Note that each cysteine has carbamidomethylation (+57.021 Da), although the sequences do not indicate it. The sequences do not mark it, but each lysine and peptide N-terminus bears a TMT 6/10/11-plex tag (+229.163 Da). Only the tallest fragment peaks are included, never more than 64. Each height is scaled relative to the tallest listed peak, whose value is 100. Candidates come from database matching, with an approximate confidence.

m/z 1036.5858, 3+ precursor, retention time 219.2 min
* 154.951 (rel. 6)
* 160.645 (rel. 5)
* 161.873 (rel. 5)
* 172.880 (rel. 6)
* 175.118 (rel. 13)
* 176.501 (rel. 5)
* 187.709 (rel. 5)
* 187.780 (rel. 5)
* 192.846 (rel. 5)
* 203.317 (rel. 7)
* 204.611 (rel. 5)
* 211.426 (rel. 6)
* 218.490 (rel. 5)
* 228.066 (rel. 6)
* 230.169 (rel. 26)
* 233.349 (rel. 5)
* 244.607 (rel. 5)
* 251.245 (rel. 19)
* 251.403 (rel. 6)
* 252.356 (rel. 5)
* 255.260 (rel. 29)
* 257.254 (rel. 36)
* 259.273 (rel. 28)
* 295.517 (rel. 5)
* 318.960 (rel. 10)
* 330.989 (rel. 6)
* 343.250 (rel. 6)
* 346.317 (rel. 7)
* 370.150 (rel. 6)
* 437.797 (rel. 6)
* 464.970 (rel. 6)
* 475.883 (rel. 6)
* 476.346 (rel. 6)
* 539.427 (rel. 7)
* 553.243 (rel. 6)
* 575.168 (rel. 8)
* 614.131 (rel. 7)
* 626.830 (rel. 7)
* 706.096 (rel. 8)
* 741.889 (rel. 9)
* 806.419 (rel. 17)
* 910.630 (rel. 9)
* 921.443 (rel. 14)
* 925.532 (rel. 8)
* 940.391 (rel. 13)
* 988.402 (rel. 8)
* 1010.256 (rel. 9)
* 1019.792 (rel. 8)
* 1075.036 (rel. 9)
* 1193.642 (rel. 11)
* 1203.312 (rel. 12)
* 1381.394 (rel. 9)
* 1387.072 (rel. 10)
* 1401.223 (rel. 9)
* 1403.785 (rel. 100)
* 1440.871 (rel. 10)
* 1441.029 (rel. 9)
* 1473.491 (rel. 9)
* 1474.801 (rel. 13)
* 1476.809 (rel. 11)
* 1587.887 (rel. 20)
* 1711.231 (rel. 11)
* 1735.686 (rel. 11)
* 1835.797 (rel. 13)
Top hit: ISNFDDLKELAPIATLQTVYLER, 90%
Monoisotopic mass: 3106.7320 Da
From protein: Protein phosphatase 1 regulatory subunit 7 (MGAL_10B039759, A0A8B6H4S7)
Protein's organism: Mytilus galloprovincialis
Marked peaks: 175.12 y1, 230.17 intact tag, 343.25 b1, 806.42 b5, 921.44 b6, 1193.64 y10, 1403.79 y12, 1474.80 y13, 1587.89 y14

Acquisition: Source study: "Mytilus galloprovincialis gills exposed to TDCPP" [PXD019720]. Sampled organism(s): Mytilus galloprovincialis. Experimental condition: run type: fraction series; material: gills; mixed conditions: control, solvent control (acetone) and TDCPP 10 µg/L at 7 and 28 days; extract: high pH reversed-phase peptide fraction; fraction: fraction 7. Protease: trypsin. What were the spectra measured on? LTQ Orbitrap Elite.